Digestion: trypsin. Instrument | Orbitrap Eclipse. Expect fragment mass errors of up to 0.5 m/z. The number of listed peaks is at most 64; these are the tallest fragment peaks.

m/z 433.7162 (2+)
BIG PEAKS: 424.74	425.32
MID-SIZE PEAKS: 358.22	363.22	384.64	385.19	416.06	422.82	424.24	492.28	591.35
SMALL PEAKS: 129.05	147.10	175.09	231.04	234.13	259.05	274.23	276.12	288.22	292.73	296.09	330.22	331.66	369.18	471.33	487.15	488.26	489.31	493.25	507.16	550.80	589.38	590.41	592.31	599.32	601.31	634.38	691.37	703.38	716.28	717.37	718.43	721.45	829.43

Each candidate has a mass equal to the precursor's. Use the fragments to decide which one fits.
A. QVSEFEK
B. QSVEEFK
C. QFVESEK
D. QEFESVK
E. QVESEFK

QFVESEK, option C. Matching b and y ions: 4 for A, 2 for B, 6 for C, 1 for D and 2 for E.

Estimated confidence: 98%
Fragment ions:
y(1): 147.10
b(3)-NH3: 358.22
y(3): 363.22
p-H2O^2: 424.74
b(4)-NH3: 487.15
y(4): 492.28
y(4) M+1: 493.25